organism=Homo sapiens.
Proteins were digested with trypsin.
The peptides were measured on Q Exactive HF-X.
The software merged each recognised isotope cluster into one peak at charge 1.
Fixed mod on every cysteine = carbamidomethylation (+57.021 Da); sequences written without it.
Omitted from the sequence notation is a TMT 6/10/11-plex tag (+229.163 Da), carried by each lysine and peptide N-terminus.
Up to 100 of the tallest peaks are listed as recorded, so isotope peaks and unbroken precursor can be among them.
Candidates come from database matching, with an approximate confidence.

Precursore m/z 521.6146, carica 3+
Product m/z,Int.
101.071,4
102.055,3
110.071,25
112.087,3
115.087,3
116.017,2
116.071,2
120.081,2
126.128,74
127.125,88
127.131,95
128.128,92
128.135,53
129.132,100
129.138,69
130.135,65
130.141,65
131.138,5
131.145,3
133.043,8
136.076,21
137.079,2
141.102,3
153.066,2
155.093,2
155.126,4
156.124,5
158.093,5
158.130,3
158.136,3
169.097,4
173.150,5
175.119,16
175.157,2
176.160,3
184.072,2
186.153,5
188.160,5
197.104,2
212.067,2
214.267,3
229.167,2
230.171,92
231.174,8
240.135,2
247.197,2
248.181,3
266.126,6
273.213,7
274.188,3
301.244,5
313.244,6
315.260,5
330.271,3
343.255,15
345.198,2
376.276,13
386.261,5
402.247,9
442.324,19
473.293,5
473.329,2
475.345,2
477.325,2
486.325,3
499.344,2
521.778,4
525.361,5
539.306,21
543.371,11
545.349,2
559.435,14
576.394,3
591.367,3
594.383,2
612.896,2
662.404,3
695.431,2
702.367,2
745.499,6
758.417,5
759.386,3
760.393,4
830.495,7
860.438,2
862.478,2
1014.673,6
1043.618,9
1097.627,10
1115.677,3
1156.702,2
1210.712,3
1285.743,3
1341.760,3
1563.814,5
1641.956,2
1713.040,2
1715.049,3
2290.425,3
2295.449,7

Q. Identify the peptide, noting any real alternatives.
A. LVTCTGYHQVR, probability 99%

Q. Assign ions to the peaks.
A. 175.119 y1 | 274.188 y2 | 402.247 y3 | 539.306 y4 | 702.367 y5 | 759.386 y6 | 860.438 y7 | 343.255 b1 | 442.324 b2 | 543.371 b3 | 158.093 y1-NH3 | 525.361 b3-H2O | 315.260 a1 | 101.071 immonium Q | 110.071 immonium H | 112.087 immonium R-NH3 | 133.043 immonium C(cam) | 136.076 immonium Y | 230.171 whole tag | 126.128 reporter | 127.125 reporter | 127.131 reporter | 128.128 reporter | 128.135 reporter | 129.132 reporter | 129.138 reporter | 130.135 reporter | 130.141 reporter | 131.138 reporter | 131.145 reporter | 137.079 immonium Y 13C | 231.174 whole tag 13C

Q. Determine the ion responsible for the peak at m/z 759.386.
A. The m/z 759.386 peak is y6, meaning the last 6 residues (GYHQVR), charge 1+.

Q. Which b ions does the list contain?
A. b1, b2 and b3.

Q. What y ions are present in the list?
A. y1, y2, y3, y4, y5, y6 and y7.

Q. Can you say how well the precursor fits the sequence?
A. Calculation gives m/z 521.6152, hence an error of -1.2 ppm.